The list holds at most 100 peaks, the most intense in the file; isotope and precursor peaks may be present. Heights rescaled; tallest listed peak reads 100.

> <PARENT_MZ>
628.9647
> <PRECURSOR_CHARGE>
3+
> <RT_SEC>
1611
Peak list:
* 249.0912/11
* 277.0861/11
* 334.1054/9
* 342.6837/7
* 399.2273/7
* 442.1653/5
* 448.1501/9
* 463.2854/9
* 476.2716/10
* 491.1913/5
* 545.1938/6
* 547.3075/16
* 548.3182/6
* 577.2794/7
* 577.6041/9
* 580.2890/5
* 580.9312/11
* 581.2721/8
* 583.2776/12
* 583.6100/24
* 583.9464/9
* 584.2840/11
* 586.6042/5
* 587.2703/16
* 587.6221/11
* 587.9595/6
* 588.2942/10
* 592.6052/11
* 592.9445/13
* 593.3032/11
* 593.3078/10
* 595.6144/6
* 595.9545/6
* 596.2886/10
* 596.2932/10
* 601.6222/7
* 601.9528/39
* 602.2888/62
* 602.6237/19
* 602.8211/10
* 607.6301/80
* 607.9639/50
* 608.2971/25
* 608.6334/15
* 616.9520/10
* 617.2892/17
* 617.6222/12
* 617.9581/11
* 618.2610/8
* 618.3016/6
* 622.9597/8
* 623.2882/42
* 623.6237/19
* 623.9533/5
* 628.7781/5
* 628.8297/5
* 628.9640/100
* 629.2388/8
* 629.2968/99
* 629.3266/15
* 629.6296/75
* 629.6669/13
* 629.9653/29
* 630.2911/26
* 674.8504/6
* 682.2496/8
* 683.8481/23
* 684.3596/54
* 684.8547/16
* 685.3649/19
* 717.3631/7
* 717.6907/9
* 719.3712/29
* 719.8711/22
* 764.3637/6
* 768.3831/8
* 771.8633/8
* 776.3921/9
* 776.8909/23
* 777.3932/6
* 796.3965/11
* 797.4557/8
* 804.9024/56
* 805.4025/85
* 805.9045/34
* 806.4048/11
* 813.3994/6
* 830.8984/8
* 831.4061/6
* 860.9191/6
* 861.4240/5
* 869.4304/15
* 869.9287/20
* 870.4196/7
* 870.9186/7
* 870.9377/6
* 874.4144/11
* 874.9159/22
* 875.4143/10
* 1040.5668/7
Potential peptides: {"M(ox)EGNAYYDKIHAELSK": 0.99}
Cleavages seen: 12 of 15 | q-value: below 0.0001 | Precursor neutral mass: 1883.872 Da
Assigned peaks: a2 at 249.0912, b2 at 277.0861, b3 at 334.1054, y6++ at 342.6837, y7++ at 399.2273, b4 at 448.1501, y8++ at 463.2854, y4 at 476.2716, y5 at 547.3075, y10-H2O++ at 593.3078, precursor-CH4SO+++ at 607.6301, precursor-CH4SO+++ isotope at 607.9639, precursor-CH4SO+++ 2nd isotope at 608.2971, precursor-CH4SO+++ 3rd isotope at 608.6334, precursor-H2O+++ at 622.9597, precursor-NH3+++ at 623.2882, precursor-NH3+++ isotope at 623.6237, precursor-NH3+++ 2nd isotope at 623.9533, precursor+++ at 628.9640, precursor+++ isotope at 629.2968, precursor+++ 2nd isotope at 629.6296, precursor+++ 3rd isotope at 629.9653, y11-H2O++ at 674.8504, b6 at 682.2496, y11++ at 683.8481, y6 at 684.3596, y6 isotope at 685.3649, y12++ at 719.3712, y12++ isotope at 719.8711, y13++ at 776.3921, y14-NH3++ at 796.3965, y7 at 797.4557, y14++ at 804.9024, y14++ isotope at 805.4025, y14++ 2nd isotope at 805.9045, y14++ 3rd isotope at 806.4048, y15-NH3++ at 860.9191, y15-NH3++ isotope at 861.4240, y15++ at 869.4304, y15++ isotope at 869.9287, y9 at 1040.5668

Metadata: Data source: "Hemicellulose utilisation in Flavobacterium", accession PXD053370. Species of origin: Flavobacterium sp. F52. The sample: material: whole cells; medium: minimal A medium with glucose. Digestion: trypsin. Instrument used: Orbitrap Fusion.